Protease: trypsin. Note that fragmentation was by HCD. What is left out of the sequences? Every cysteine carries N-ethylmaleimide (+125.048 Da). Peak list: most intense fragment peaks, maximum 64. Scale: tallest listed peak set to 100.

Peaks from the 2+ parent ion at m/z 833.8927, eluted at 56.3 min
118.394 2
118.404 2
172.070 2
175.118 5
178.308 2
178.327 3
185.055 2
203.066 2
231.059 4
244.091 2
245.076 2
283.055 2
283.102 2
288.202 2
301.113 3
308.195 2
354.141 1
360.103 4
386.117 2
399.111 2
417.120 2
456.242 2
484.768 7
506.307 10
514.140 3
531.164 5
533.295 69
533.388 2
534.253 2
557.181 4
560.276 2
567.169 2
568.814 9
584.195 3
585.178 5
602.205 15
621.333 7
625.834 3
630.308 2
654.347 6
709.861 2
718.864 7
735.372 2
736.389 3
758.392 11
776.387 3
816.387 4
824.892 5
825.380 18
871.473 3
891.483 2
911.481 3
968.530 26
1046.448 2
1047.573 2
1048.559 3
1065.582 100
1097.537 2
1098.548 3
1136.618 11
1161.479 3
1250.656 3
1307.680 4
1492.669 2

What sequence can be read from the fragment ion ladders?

With m/z 833.8927 and charge 2+, the precursor has a neutral mass of 1665.771 Da.

From a start of water plus a proton (19.018), the y ions read from the C-terminal end:
y1 175.118: +156.100 = R
y2 288.202: +113.084 = L/I
y4 506.307: +218.105 = a mass that would fit A + F
y5 621.333: +115.026 = D
y6 758.392: +137.059 = H
y7 871.473: +113.081 = L/I
y8 968.530: +97.057 = P
y9 1065.582: +97.052 = P
y10 1136.618: +71.036 = A
y11 1250.656: +114.038 = N
y12 1307.680: +57.024 = G
From the last y ion up to MH+: 359.10 = a mass that would fit C(+125.05) + M

In the b series, reading runs from the N-terminus and begins at a proton (1.007):
b2 231.059: +230.052 = maybe D + D
b3 360.103: +129.044 = E
b4 417.120: +57.017 = G
b5 531.164: +114.044 = N
b6 602.205: +71.041 = A
b(n) 1046.448: +444.243 = unidentified residues
b(n) 1161.479: +115.031 = D
b(n) 1492.669: +331.190 = unidentified residues
Last b ion to whole peptide (MH+, less water): 156.10 = R

What the steps support is <230.052>EGNAPPLHD<218.105>LR; they leave the rest open. L stands for leucine or isoleucine, which have the same mass.

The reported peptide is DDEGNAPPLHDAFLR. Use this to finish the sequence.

230.052: DD, 230.054 by calculation
218.105: AF, 218.106 by calculation
Total: 1665.775 Da calculated, 1665.771 Da from the precursor.

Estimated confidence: confident, 99%
What each peak is: y9 (1065.58), y9^2 (533.30), y8 (968.53), parent-NH3^2 (825.38), b6 (602.21), y10 (1136.62), y6 (758.39), y4 (506.31), y10^2 (568.81), y13^2 (718.86), y5 (621.33), y8^2 (484.77), y12^2 (654.35), b6-NH3 (585.18), b5 (531.16), y1 (175.12), parent-H2O^2 (824.89), b3 (360.10), b2 (231.06), y12 (1307.68), y14^2 (776.39), y11 (1250.66), b11 (1161.48), b6-H2O (584.20), y7 (871.47), y11^2 (625.83), int(EGN) (301.11), y9-NH3 (1048.56), b5-NH3 (514.14), int(EGN-H2O) (283.10), y9-H2O (1047.57), b4 (417.12), a2 (203.07), y13-H2O^2 (709.86), b4-H2O (399.11), int(PPL) (308.20), int(GN) (172.07), b14 (1492.67), b10 (1046.45), int(DE) (245.08), y2 (288.20)